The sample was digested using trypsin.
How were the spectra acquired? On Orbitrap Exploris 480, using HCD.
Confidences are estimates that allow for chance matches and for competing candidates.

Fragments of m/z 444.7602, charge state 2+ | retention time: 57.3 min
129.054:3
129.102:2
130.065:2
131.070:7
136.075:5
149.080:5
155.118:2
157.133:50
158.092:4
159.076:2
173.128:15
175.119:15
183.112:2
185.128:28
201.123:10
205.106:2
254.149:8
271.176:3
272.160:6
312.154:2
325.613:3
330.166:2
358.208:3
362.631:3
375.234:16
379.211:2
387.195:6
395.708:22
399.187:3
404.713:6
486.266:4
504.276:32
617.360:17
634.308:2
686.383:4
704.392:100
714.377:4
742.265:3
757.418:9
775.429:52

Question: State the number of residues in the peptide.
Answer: The peptide has 8 residues.

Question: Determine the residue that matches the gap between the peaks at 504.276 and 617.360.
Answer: Observed 113.084, residue mass 113.084, matched to leucine or isoleucine (L/I).

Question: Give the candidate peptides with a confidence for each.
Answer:
1) LASLESIR: 99%

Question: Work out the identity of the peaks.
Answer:
  157.13 a2+
  158.09 y1-NH3+
  159.08 internal-AS
  173.13 internal-SL-CO
  175.12 y1+
  183.11 internal-SL-H2O
  185.13 b2+
  201.12 internal-SL
  254.15 b3-H2O+
  271.18 y2-NH3+
  272.16 b3+
  312.15 internal-SLE-H2O
  330.17 internal-SLE
  358.21 y3-NH3+
  375.23 y3+
  379.21 y7-H2O++
  486.27 y4-H2O+
  504.28 y4+
  617.36 y5+
  686.38 y6-H2O+
  704.39 y6+
  757.42 y7-H2O+
  775.43 y7+

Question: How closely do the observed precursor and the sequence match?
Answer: Since the calculated m/z is 444.7611, the error works out to -2.0 ppm.

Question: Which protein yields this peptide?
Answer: C2 domain-containing protein (AXG93_879s1070, A0A176WS12), residues 471 to 478.

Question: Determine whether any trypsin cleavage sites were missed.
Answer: Missed sites: 0.

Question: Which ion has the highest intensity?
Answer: At m/z 704.392 the ion is y6+, which denotes the last 6 residues (SLESIR), charge 1+.